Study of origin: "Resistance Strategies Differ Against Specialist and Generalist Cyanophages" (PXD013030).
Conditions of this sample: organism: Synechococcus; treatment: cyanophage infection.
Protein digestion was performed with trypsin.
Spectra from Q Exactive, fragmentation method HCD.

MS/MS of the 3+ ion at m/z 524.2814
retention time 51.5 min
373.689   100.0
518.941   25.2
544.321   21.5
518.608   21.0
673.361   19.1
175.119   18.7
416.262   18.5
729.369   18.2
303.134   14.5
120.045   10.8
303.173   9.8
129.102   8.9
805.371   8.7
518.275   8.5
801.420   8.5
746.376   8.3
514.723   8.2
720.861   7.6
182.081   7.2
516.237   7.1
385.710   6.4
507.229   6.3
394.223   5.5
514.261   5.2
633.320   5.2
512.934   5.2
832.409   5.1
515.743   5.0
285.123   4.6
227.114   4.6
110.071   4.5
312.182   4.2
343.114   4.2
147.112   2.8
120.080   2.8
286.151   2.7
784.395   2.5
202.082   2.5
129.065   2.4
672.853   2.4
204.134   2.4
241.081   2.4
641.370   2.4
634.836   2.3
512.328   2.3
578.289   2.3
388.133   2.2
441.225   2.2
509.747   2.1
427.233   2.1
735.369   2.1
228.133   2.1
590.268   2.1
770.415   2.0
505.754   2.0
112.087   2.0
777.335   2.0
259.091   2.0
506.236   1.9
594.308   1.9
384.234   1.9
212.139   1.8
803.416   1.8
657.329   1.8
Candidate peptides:
- INRKEEQEQLQR [99%]
Formula: C64H111N23O23
Intensity explained: 46%
Cleavages seen: 11 of 11
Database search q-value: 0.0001
Precursor neutral mass: 1569.822 Da
Order not shown by the fragments: none
Assignments: [(112.087, "imm R-NH3"), (175.119, "y1+"), (228.133, "b2+"), (286.151, "y2-NH3+"), (303.173, "y2+"), (312.182, "b5-H2O++"), (384.234, "b3+"), (385.710, "b6++"), (416.262, "y3+"), (441.225, "b7-NH3++"), (505.754, "b8-NH3++"), (512.328, "b4+"), (514.261, "b8++"), (518.275, "p-H2O+++"), (518.608, "p-NH3+++"), (518.941, "p-NH3+++ isotope"), (544.321, "y4+"), (578.289, "b9++"), (594.308, "y9++"), (634.836, "b10++"), (641.370, "b5+"), (673.361, "y5+"), (720.861, "y11-NH3++"), (729.369, "y11++"), (770.415, "b6+"), (784.395, "y6-NH3+"), (801.420, "y6+")]